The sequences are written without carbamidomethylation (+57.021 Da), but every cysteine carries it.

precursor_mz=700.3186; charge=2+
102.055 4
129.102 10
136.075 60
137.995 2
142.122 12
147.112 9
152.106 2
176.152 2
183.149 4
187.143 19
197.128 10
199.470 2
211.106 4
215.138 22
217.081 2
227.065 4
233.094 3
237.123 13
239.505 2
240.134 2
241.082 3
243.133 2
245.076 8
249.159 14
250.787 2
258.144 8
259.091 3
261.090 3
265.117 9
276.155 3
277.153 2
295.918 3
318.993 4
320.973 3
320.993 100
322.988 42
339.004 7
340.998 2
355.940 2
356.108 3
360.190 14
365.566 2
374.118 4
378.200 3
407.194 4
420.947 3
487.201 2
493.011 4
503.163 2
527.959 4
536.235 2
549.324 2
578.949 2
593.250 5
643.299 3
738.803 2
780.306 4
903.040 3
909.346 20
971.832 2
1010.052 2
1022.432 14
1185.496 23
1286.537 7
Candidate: ITYLEDEEMEK
Assignment confidence: 0.99
Elemental formula: C60H94N12O24S | Precursor error: +0.1 ppm | Source protein: TAR DNA-binding protein 43 N-terminal domain-containing protein (Bm9363, A0A4E9F1C6) | Protein positions: 499-509 | Species: Brugia malayi | Order not fixed by the main ion series: D6-E7
Matched peaks: 147.112 is y_1 +K, 276.155 is y_2 +E, 407.194 is y_3 +M, 536.235 is y_4 +E, 780.306 is y_6 +DE, 909.346 is y_7 +E, 1022.432 is y_8 +L, 1185.496 is y_9 +Y, 593.250 is y_9 2+, 1286.537 is y_10 +T, 215.138 is b_2 +IT, 378.200 is b_3 +Y, 129.102 is y_1-H2O, 258.144 is y_2-H2O, 197.128 is b_2-H2O, 360.190 is b_3-H2O, 187.143 is a_2, 217.081 is internal-ED-CO, 227.065 is internal-ED-H2O, 233.094 is internal-EM-CO, 237.123 is internal-TY-CO, 241.082 is internal-EE-H2O, 243.133 is internal-LE, 245.076 is internal-ED, 249.159 is internal-YL-CO, 259.091 is internal-EE, 261.090 is internal-EM, 265.117 is internal-TY, 277.153 is internal-YL, 356.108 is internal-EDE-H2O, 374.118 is internal-EDE, 487.201 is internal-LEDE, 503.163 is internal-EDEE, 102.055 is immonium E, 136.075 is immonium Y

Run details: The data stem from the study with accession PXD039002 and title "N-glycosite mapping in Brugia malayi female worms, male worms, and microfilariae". Species: Brugia malayi. Experimental condition: material: whole worms; time: adult female; treatment: PNGase F deglycosylation in 18O water; extract: total tryptic peptides (no enrichment). Proteolysis: trypsin. Run on Q Exactive, fragmented with HCD.